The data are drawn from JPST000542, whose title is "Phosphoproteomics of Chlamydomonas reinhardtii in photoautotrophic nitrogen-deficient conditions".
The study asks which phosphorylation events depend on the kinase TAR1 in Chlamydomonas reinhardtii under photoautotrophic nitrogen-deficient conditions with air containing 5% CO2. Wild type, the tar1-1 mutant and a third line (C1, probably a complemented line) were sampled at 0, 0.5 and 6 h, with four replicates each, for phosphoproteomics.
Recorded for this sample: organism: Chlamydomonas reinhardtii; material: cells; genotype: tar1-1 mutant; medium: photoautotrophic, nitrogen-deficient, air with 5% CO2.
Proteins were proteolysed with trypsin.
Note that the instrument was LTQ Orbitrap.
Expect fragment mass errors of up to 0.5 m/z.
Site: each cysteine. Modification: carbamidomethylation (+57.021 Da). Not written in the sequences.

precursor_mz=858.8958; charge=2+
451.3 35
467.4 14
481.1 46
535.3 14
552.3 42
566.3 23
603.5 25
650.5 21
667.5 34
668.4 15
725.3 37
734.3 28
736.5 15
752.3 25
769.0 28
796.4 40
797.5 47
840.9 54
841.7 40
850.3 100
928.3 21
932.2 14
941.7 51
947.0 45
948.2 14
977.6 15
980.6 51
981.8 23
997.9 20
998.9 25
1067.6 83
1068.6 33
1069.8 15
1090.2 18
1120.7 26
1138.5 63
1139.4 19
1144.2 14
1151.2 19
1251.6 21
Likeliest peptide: IGS[Phospho]QIASLAETDFER
Posterior probability: 99%
Modified residues: phosphorylation on S3; Chemical formula: C70H114N19O29P; Precursor error: +0.2 ppm; Explained intensity: 38%; Order not fixed by the main ion series: I1-Q4, L8-A9, F13-R15
Explained peaks:
ion	m/z
y3	451.3
b6-H3PO4	552.3
y4	566.3
y5	667.5
y5 isotope	668.4
b8-H3PO4	752.3
y6	796.4
y8	980.6
y9	1067.6
y9 isotope	1068.6
y10	1138.5
y10 isotope	1139.4
y11	1251.6